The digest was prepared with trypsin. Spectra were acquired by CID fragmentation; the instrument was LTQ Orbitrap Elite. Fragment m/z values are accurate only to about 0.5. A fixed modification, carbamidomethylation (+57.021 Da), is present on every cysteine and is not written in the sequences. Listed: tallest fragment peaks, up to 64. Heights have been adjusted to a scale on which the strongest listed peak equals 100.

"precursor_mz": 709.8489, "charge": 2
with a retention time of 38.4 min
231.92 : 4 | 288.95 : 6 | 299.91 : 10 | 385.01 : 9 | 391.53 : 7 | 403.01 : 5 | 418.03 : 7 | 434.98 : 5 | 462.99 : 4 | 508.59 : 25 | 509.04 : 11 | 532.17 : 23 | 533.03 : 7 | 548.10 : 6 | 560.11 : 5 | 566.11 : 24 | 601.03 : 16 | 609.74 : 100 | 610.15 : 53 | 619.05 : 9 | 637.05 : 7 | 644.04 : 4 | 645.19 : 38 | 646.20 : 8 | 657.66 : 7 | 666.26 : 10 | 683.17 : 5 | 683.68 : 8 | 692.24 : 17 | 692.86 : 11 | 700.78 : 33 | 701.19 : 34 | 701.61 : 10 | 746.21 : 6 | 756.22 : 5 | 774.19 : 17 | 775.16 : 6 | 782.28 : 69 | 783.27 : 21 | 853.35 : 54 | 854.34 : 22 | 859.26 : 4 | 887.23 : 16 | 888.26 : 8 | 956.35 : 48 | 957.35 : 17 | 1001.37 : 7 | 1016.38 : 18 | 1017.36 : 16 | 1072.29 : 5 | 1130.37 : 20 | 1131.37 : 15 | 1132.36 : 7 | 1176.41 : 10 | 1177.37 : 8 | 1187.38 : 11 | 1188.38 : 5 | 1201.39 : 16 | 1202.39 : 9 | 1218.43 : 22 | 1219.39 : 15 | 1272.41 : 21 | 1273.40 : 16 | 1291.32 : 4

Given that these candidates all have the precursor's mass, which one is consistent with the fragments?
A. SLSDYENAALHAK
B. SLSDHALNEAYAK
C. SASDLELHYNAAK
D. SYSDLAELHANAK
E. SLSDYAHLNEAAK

(E)
Matching b and y ions: 14 for A, 12 for B, 12 for C, 12 for D and 22 for E.

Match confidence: 0.99
Assigned peaks: 609.74: y11++ | 782.28: y7 | 853.35: y8 | 645.19: y6 | 701.19: parent-H2O++ | 508.59: y9++ | 566.11: b5 | 532.17: y5 | 854.34: y8 isotope | 1218.43: y11 | 783.27: y7 isotope | 1272.41: b12 | 1130.37: b10 | 1016.38: y9 | 774.19: b7 | 1201.39: b11 | 1273.40: b12 isotope | 887.23: b8 | 1219.39: y11 isotope | 1131.37: y10 | 666.26: y12++ | 1202.39: b11 isotope | 619.05: b6-H2O | 385.01: b4-H2O | 646.20: y6 isotope | 888.26: b8 isotope | 1001.37: b9 | 1132.36: y10 isotope | 637.05: b6 | 533.03: y5 isotope | 391.53: y7++ | 418.03: y4 | 548.10: b5-H2O | 775.16: b7 isotope | 288.95: y3 | 746.21: a7 | 756.22: b7-H2O | 403.01: b4 | 859.26: a8